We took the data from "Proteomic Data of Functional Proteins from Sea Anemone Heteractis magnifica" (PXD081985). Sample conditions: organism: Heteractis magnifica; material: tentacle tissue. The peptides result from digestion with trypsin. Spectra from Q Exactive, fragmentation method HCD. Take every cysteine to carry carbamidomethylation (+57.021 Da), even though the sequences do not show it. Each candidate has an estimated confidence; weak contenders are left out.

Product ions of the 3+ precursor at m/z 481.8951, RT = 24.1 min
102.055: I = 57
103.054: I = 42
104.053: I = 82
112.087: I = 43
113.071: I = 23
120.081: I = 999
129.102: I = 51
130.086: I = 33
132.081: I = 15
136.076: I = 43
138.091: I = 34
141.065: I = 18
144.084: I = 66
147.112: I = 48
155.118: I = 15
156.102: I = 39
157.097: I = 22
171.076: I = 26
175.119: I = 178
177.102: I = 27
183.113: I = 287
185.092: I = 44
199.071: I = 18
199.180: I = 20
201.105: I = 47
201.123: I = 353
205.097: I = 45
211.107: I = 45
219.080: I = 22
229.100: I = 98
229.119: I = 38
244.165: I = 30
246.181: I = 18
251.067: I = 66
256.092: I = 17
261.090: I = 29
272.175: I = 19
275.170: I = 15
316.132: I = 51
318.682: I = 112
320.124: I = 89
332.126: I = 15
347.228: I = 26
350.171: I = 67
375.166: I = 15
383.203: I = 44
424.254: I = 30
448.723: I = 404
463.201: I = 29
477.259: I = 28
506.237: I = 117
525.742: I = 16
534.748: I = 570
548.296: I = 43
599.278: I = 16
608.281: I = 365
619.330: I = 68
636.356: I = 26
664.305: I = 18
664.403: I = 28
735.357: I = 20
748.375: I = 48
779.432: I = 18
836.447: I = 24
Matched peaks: y1 (175.119), y5 (636.356), y5(2+) (318.682), y6(2+) (383.203), y7(2+) (448.723), y8(2+) (506.237), y9(2+) (534.748), y10(2+) (608.281), b2 (229.119), y3-NH3 (477.259), y4-NH3 (548.296), y5-NH3 (619.330), y6-NH3 (748.375), y9-H2O(2+) (525.742), y10-H2O(2+) (599.278), b2-H2O (211.107), a1 (102.055), a2 (201.123), int. FG-CO (177.102), int. FG (205.097), int. ME (261.090), int. FGD (320.124), int. MEA (332.126), M immonium (104.053), R-NH3 immonium (112.087), F immonium (120.081), Y immonium (136.076)
Interpretation: EVFGDMEAAYRR (confidence 99%)
Intensity explained: 73%
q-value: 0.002
Stretches of unproven order: E1-V2, A8-R11